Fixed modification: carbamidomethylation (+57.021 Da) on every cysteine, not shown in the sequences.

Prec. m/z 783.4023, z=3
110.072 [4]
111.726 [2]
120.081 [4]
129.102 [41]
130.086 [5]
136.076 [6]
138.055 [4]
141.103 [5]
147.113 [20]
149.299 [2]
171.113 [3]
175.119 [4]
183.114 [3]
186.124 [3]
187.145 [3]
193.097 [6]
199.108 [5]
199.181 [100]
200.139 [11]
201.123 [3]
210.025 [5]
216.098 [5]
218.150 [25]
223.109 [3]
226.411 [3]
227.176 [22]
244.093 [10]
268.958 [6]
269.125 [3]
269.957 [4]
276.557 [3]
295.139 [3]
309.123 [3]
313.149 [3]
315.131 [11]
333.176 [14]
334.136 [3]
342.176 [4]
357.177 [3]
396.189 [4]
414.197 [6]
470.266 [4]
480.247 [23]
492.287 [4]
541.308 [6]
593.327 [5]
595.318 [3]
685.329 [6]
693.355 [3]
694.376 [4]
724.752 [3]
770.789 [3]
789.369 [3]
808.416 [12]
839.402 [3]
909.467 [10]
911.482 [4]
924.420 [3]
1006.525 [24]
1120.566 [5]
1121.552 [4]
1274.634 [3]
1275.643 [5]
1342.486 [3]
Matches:
- LIGDAAKNQVAM(+15.99)NPTNTIFDAK, high
Formula: C101H166N28O34S | Calculated monoisotopic mass: 2347.1842 Da | Intensity explained: 77% | Organism: Homo sapiens
Annotated peaks:
m/z 199.18: a2
m/z 129.10: y1-H2O
m/z 218.15: y2
m/z 1006.53: y9
m/z 480.25: y4
m/z 227.18: b2
m/z 147.11: y1
m/z 333.18: y3
m/z 808.42: y7
m/z 315.13: int GDAA
m/z 200.14: y2-H2O
m/z 909.47: y8
m/z 244.09: int GDA
m/z 414.20: int PTNT
m/z 541.31: b6
m/z 593.33: y5
m/z 130.09: y1-NH3
m/z 199.11: int PT
m/z 1275.64: y12-CH4SO+i
m/z 216.10: int TN
m/z 1120.57: y10
m/z 120.08: imm(F)
m/z 342.18: int NQV
m/z 694.38: y6
m/z 911.48: b9
m/z 470.27: b5
m/z 313.15: int NPT
m/z 171.11: int IG
m/z 1274.63: y12-CH4SO
m/z 201.12: y2-NH3
m/z 295.14: int NPT-H2O
m/z 357.18: int IGDA

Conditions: Sample species: Homo sapiens. The sample: material: ejaculated spermatozoa. Cleaved with trypsin. Which fragmentation method? HCD.